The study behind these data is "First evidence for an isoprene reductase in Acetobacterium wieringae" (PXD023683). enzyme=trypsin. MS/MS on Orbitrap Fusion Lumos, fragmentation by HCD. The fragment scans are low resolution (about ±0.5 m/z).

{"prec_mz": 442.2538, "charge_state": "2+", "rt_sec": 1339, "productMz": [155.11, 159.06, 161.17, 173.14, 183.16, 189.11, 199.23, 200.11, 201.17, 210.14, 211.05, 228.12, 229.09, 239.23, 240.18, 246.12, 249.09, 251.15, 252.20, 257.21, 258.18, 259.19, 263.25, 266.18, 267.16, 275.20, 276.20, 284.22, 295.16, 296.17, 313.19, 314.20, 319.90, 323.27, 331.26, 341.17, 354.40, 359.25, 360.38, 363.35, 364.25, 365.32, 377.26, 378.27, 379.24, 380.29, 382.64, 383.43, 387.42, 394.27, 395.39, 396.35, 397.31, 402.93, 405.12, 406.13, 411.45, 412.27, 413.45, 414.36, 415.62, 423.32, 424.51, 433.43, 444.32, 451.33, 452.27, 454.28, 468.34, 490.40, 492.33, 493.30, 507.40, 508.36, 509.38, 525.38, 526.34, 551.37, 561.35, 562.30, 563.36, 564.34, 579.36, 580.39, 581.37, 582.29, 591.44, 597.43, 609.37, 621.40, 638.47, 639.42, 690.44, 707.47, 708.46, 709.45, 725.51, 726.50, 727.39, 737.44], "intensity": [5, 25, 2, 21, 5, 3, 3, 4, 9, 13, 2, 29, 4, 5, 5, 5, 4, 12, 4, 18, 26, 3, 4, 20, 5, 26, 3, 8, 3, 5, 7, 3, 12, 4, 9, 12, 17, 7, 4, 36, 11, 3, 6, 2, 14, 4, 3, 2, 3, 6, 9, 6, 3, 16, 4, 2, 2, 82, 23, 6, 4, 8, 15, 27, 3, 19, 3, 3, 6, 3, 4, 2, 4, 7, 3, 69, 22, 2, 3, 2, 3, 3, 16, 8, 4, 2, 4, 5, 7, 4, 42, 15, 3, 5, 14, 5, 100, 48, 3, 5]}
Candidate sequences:
  GTSLIHQK, 99%
Chemical formula: C38H66N12O12; Precursor mass error: +0.8 ppm; Observed mass: 882.493 Da; Order taken from the database: G1-T2
Assigned peaks:
159.06 → b2
228.12 → b3-H2O
246.12 → b3
257.21 → y2-H2O
258.18 → y2-NH3
275.20 → y2
319.90 → y5 2+
331.26 → a4
341.17 → b4-H2O
359.25 → b4
363.35 → y6 2+
394.27 → y3-H2O
412.27 → y3
413.45 → y3 iso1
433.43 → precursor-H2O 2+
454.28 → b5-H2O
508.36 → y4-NH3
509.38 → y4-NH3 iso1
525.38 → y4
526.34 → y4 iso1
591.44 → b6-H2O
609.37 → b6
621.40 → y5-NH3
638.47 → y5
639.42 → y5 iso1
707.47 → y6-H2O
708.46 → y6-NH3
725.51 → y6
726.50 → y6 iso1
737.44 → b7